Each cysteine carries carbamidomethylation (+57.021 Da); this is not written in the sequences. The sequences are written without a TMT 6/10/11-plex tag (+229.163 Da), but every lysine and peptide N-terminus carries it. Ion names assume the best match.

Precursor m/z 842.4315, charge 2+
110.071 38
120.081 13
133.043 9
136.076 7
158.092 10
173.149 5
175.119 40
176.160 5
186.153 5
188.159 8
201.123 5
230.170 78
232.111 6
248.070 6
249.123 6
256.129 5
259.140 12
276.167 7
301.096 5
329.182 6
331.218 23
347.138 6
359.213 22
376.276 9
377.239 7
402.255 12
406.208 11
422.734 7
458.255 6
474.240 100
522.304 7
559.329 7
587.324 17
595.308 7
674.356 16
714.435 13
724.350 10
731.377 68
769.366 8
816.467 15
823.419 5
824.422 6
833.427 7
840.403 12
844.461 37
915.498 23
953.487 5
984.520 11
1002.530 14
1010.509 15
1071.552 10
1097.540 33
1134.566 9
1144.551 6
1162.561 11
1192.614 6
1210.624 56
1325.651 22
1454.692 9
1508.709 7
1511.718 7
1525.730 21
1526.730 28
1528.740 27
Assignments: 175.119 y1 +R, 276.167 y2 +T, 522.304 y4 +VF, 769.366 y6 +SC, 840.403 y7 +A, 953.487 y8 +I, 1010.509 y9 +G, 1097.540 y10 +S, 1210.624 y11 +I, 1325.651 y12 +D, 359.213 b1 +E, 474.240 b2 +D, 587.324 b3 +I, 674.356 b4 +S, 731.377 b5 +G, 844.461 b6 +I, 915.498 b7 +A, 1002.530 b8 +S, 1162.561 b9 +C, 158.092 y1-NH3, 259.140 y2-NH3, 406.208 y3-NH3, 1192.614 y11-H2O, 984.520 b8-H2O, 1144.551 b9-H2O, 331.218 a1, 559.329 a3, 816.467 a6, 1134.566 a9, 833.427 precursor-H2O++, 201.123 int(IS), 248.070 int(SC), 249.123 int(FT), 329.182 int(SGIA), 347.138 int(SCV), 120.081 imm(F), 133.043 imm(C(cam)), 230.170 cleaved tag
Plausible peptides:
#1 EDISGIASCVFTR [very high, 99%]
Mods: only the fixed ones; Elemental formula: C69[13C]4H119N18[15N]O24S; Monoisotopic mass: 1682.8501 Da; Mass error: -1.0 ppm; Matched intensity: 73%; Bonds covered: 11 of 12; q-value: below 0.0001; Order taken from the database: V10-F11

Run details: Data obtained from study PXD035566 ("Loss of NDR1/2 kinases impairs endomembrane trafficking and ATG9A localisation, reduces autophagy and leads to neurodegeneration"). In terms of species, the sample is from Mus musculus. Protease used: trypsin. The peptide ions were fragmented by HCD; the mass spectrometer was Orbitrap Eclipse.